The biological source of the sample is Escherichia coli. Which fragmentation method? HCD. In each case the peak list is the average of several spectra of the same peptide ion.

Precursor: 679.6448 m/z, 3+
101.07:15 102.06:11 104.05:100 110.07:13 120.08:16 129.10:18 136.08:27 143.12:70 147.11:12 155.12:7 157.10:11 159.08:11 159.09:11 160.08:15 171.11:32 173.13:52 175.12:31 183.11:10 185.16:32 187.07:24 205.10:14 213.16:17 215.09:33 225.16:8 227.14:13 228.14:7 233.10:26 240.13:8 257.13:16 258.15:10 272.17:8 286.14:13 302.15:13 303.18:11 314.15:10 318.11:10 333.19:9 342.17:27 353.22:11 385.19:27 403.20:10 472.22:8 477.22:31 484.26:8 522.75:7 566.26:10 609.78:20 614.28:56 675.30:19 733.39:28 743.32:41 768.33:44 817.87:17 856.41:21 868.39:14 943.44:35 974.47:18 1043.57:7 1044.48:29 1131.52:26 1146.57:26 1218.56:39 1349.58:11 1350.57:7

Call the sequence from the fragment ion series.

Given a precursor m/z of 679.6448 and a charge of 3+, the neutral mass equals 2035.913 Da.

The y-ion series, read from the C-terminus, with a start of 19.018 (water plus a proton):
y1 175.12: +156.10 = R
y2 303.18: +128.06 = Q
y(n) 477.22: +174.04 = a gap that fits A + C (order open)
y(n) 614.28: +137.06 = H
y(n) 743.32: +129.04 = E
y(n) 856.41: +113.09 = L/I
y(n) 943.44: +87.03 = S
y(n) 1044.48: +101.04 = T
y(n) 1131.52: +87.04 = S
y(n) 1218.56: +87.04 = S
y(n) 1349.58: +131.02 = M
MH+ - last y ion: 687.34 = a gap of unknown composition

From a start of one proton (1.007), the b ions read from the N-terminal end:
b2 171.11: +170.10 = a gap that fits A + V, or G + L/I (order open)
b3 302.15: +131.04 = M
b4 403.20: +101.05 = T

From b 403.20, y 1349.58 and the neutral mass: 285.15 = a gap that fits E + R, or V + W (order open)

Sequence with mass gaps: <gap 170.10>MT<gap 285.15>MSSTSLEH<gap 174.04>QR. Read L as L or I.

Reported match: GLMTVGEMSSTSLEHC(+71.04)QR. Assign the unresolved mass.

170.10 Da is GL, whose residues add up to 170.106.
285.15 Da is VGE, whose residues add up to 285.132.
174.04 Da is C(+71.04), whose residues add up to 174.046.
Its calculated mass is 2035.913 Da, and the precursor gives 2035.913.

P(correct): 99%
Marked peaks: {"y1": 175.12, "y2": 303.18, "y3": 477.22, "y4": 614.28, "y5": 743.32, "y6": 856.41, "y7": 943.44, "y7++": 472.22, "y8": 1044.48, "y8++": 522.75, "y9": 1131.52, "y9++": 566.26, "y10": 1218.56, "y10++": 609.78, "y11": 1349.58, "y11++": 675.30, "y13++": 768.33, "y14++": 817.87, "y15++": 868.39, "b2": 171.11, "b3": 302.15, "b4": 403.20, "b4-H2O": 385.19, "b5-H2O": 484.26, "a2": 143.12, "int(VG-CO)": 129.10, "int(VG)": 157.10, "int(GE-CO)": 159.08, "int(GE)": 187.07, "int(MT-CO)": 205.10, "int(MT-H2O)": 215.09, "int(MT)": 233.10, "int(TVG-H2O)": 240.13, "int(TVG)": 258.15, "int(VGE)": 286.14, "int(GEM)": 318.11, "Imm-Q": 101.07, "Imm-E": 102.06, "Imm-M": 104.05, "Imm-H": 110.07, "y11 isotope": 1350.57}